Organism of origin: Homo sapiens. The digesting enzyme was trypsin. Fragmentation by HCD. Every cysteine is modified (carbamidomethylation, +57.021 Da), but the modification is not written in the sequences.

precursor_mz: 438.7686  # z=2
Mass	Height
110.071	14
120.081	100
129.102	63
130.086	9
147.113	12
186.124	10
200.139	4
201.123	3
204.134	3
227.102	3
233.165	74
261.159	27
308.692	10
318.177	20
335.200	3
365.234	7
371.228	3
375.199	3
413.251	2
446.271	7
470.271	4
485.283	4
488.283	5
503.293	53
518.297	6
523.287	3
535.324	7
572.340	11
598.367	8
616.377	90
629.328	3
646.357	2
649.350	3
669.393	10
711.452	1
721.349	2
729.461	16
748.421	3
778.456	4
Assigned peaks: 120.081 imm. F; 616.377 b6; 233.165 a2; 129.102 y1-18; 503.293 y6; 261.159 b2; 318.177 y4; 729.461 y8; 147.113 y1; 186.124 y2-18; 308.692 b6(2+); 130.086 y1-17; 598.367 b6-18; 365.234 y8(2+); 446.271 y5; 204.134 y2; 413.251 b4-18
Putative peptide: FLIGKGGGK, 0.99
Calculated monoisotopic mass: 875.5229 Da; Error: -0.3 ppm; Explained intensity: 84%; Backbone bonds with an ion: 8 of 8; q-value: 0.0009; Precursor neutral mass: 875.523 Da